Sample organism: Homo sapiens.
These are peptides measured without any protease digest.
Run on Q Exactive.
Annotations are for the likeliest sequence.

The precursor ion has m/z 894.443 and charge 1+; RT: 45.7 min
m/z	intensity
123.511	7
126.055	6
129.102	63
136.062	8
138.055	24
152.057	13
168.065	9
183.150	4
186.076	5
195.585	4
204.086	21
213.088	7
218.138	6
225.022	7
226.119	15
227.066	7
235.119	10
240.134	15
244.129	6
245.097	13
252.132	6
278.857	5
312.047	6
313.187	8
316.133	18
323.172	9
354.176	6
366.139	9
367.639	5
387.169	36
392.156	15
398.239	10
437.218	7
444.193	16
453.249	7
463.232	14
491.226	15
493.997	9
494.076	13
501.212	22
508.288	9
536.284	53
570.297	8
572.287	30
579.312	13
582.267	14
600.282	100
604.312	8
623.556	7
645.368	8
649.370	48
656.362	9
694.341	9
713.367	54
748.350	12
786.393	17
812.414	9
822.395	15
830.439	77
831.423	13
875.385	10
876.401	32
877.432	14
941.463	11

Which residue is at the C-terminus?
Y (tyrosine).

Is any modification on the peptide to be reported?
Affirmative: oxidation on M1.

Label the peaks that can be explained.
579.31 -> y6 | 245.10 -> b2 | 316.13 -> b3 | 387.17 -> b4 | 444.19 -> b5 | 501.21 -> b6 | 600.28 -> b7 | 713.37 -> b8 | 252.13 -> b3-CH4SO | 323.17 -> b4-CH4SO | 437.22 -> b6-CH4SO | 536.28 -> b7-CH4SO | 582.27 -> b7-H2O | 649.37 -> b8-CH4SO | 572.29 -> a7 | 830.44 -> precursor-CH4SO | 240.13 -> int. PAA | 354.18 -> int. PAAGG | 453.25 -> int. PAAGGV

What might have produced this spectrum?
M[Oxidation]PAAGGVLY
Confidence: 99%

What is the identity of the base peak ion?
m/z 600.282 is identified as b7, representing the first 7 residues (MPAAGGV), charge 1+.

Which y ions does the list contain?
y6.